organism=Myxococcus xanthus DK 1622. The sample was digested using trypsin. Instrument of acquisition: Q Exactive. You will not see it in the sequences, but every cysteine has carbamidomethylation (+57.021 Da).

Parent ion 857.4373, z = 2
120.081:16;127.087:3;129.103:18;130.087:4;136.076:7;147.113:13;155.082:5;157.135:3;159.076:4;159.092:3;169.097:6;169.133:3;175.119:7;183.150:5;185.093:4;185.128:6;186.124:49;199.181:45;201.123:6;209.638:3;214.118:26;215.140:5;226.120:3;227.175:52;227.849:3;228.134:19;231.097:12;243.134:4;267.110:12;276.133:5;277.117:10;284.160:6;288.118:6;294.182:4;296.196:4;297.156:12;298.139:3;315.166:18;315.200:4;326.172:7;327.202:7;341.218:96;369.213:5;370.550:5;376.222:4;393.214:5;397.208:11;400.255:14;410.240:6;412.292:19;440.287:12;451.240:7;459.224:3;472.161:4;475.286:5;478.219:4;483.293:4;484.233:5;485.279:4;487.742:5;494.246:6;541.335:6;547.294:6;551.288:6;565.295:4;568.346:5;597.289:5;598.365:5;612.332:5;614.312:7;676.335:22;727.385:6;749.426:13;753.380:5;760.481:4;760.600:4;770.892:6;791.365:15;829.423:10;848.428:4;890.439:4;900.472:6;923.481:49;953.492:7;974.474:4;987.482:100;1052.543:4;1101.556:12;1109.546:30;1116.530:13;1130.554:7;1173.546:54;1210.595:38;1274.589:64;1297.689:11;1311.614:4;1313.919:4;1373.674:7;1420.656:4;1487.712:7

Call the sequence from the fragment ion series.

Precursor record: m/z 857.4373 | charge 2+ | neutral mass 1712.860 Da.

y series, C-terminal residue first, counted from water plus a proton (19.018):
y1 147.113: +128.095 = K
y 400.255: +253.142 = a gap, perhaps P + R
y 547.294: +147.039 = M(+15.99)
y 676.335: +129.041 = E
y 791.365: +115.030 = D
y 890.439: +99.074 = V
y 987.482: +97.043 = P
y 1116.530: +129.048 = E
y 1173.546: +57.016 = G
y 1274.589: +101.043 = T
y 1373.674: +99.085 = V
y 1487.712: +114.038 = N
Delta mass, final y ion to intact peptide (MH+): 226.16 = a gap consistent with L/I + L/I

For the b series, read from the N-terminus and start from a proton (1.007):
b2 227.175: +226.168 = a gap consistent with L/I + L/I
b3 341.218: +114.043 = N
b4 440.287: +99.069 = V
b5 541.335: +101.048 = T
b6 598.365: +57.030 = G

Combined: [226.168]NVTGEPVDEM(ox)[253.142]K. These steps give only the mass of each gap.

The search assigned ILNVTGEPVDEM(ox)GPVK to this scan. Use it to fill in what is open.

226.168 = IL (calculated 226.168)
253.142 = GPV (calculated 253.143)
Its calculated mass is 1712.865 Da, and the precursor gives 1712.860.

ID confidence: very strong
Explained peaks: 127.087 [internal-GP-CO], 129.103 [y1-H2O], 130.087 [y1-NH3], 147.113 [y1], 155.082 [internal-GP], 159.076 [internal-TG], 186.124 [internal-NV-CO], 199.181 [a2], 201.123 [internal-VT], 214.118 [internal-NV], 227.175 [b2], 228.134 [internal-LN], 288.118 [internal-TGE], 297.156 [internal-NVT-H2O], 315.166 [internal-NVT], 326.172 [internal-EPV], 327.202 [internal-LNV], 341.218 [b3], 400.255 [y4], 412.292 [a4], 440.287 [b4], 483.293 [y5-CH4SO], 494.246 [y9^2], 541.335 [b5], 547.294 [y5], 598.365 [b6], 612.332 [y6-CH4SO], 676.335 [y6], 791.365 [y7], 848.428 [precursor-H2O^2], 890.439 [y8], 923.481 [y9-CH4SO], 987.482 [y9], 1109.546 [y11-CH4SO], 1116.530 [y10], 1173.546 [y11], 1210.595 [y12-CH4SO], 1274.589 [y12], 1373.674 [y13], 1487.712 [y14]